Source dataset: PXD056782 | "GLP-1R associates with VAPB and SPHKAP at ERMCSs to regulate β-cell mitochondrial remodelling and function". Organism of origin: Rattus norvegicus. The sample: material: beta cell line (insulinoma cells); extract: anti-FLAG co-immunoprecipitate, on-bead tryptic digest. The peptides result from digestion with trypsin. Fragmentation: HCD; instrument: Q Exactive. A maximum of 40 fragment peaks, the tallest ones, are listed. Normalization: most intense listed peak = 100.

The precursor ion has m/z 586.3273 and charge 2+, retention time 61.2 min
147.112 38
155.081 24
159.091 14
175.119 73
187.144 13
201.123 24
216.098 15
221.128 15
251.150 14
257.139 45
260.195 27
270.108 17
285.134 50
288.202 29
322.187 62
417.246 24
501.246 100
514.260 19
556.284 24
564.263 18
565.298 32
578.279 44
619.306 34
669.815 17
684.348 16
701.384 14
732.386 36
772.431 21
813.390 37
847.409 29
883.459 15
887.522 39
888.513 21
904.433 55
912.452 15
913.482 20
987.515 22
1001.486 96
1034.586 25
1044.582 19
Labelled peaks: 147.112 [y1 +K] | 260.195 [y2 +I] | 887.522 [y8] | 1034.586 [y9 +F] | 285.134 [b2 +HF] | 556.284 [b5 +SAL] | 684.348 [b6 +Q] | 813.390 [b7 +E] | 912.452 [b8 +V] | 257.139 [a2]
What it could be: {"HFSALQEVIK": 0.99}
Mods: none | Formula: C54H86N14O15 | Calculated mass: 1170.6397 Da | Bonds covered: 7 of 9 | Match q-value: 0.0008 | From protein: Kinesin-like protein KIF2C (Kif2c, Q62909) | Residues: 639-648 | Protein's organism: Rattus norvegicus | Neutral mass: 1170.640 Da | Order taken from the database: S3-L5